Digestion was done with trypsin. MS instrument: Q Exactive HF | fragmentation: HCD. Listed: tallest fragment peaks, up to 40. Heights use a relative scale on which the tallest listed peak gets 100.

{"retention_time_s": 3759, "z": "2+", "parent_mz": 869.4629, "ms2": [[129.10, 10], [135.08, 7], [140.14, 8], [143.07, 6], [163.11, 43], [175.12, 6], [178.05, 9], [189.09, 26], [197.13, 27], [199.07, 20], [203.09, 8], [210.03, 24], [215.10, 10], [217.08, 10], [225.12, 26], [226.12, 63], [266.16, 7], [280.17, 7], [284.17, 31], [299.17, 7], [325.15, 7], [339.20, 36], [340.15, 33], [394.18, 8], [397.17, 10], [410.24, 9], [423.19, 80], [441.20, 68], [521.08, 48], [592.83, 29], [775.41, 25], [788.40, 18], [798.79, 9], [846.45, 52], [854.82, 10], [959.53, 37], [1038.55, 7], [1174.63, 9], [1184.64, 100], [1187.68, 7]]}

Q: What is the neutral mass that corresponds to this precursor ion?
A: 1736.911 Da, obtained as 2 × (m/z − 1.00728).

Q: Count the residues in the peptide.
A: 15 residues.

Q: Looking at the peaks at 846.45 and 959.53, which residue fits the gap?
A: Spacing 113.08 -> leucine or isoleucine (L/I), residue mass 113.08.

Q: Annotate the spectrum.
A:
m/z 284.17: y2
m/z 775.41: y6
m/z 846.45: y7
m/z 959.53: y8
m/z 1184.64: y10
m/z 592.83: y10++
m/z 225.12: b2
m/z 340.15: b3
m/z 441.20: b4
m/z 129.10: y1-H2O
m/z 266.16: y2-H2O
m/z 423.19: b4-H2O
m/z 197.13: a2
m/z 189.09: int(DT-CO)
m/z 199.07: int(DT-H2O)
m/z 217.08: int(DT)
m/z 226.12: int(PQ)
m/z 339.20: int(LPQ)
m/z 410.24: int(PQIA)

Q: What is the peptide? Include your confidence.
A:
#1 (pyro)-QIDTLPQIASQYLHK, probability 99%